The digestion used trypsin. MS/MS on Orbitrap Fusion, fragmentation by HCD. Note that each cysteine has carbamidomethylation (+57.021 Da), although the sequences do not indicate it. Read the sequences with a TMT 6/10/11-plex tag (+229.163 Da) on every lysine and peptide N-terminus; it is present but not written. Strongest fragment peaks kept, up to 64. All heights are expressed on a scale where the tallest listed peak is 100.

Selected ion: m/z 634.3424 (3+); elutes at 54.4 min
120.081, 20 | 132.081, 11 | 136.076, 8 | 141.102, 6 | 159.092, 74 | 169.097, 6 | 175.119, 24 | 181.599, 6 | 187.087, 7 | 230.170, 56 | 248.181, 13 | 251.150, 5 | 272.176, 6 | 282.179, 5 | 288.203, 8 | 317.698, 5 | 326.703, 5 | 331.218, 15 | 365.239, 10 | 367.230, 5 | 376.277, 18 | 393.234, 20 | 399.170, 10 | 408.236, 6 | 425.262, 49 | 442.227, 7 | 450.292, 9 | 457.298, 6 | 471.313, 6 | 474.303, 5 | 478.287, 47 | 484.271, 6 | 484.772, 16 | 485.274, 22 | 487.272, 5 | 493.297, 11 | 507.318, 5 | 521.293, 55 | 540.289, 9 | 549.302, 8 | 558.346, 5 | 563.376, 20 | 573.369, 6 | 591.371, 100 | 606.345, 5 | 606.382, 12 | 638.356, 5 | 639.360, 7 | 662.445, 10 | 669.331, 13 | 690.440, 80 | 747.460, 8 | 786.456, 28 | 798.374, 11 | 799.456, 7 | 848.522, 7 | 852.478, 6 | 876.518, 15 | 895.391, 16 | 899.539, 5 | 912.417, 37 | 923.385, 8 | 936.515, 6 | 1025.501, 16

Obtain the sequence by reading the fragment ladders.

The 3+ precursor at m/z 634.3424 corresponds to a neutral mass of 1900.005 Da.

y series (read from the C-terminus; start 19.018, water plus a proton):
y1 175.119: +156.101 = R
y2 288.203: +113.084 = L/I
y3 425.262: +137.059 = H
y4 540.289: +115.027 = D
y5 669.331: +129.042 = E
y6 798.374: +129.043 = E
y7 912.417: +114.043 = N
y8 1025.501: +113.084 = L/I
Going from the last y ion to the whole peptide (MH+): 875.51 = a gap of unknown composition

b ladder, starting at 1.007 for a proton, read from the N-terminus:
b1 331.218: +330.211 = T with the terminal +229.16
b2 478.287: +147.069 = F
b3 591.371: +113.084 = L/I
b4 690.440: +99.069 = V
b5 876.518: +186.078 = W

Sequence matched: TFLVWINEEDHLR (theoretical mass 1900.005 Da). The steps do not tell L from I, so the letters chosen there are not shown by the ladders.

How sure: very strong
Identified fragments:
120.081: Imm-F
159.092: Imm-W
175.119: y1
230.170: whole tag
251.150: HL internal
288.203: y2
331.218: b1
408.236: y3-NH3
425.262: y3
450.292: a2
478.287: b2
540.289: y4
563.376: a3
591.371: b3
662.445: a4
669.331: y5
690.440: b4
798.374: y6
848.522: a5
876.518: b5
895.391: y7-NH3
912.417: y7
1025.501: y8
Further peaks fit a co-eluting peptide: HITAAEIDTFVSLVR (3+, m/z 634.36): y4 474.303, y5 573.369, b6 852.478, y8 936.515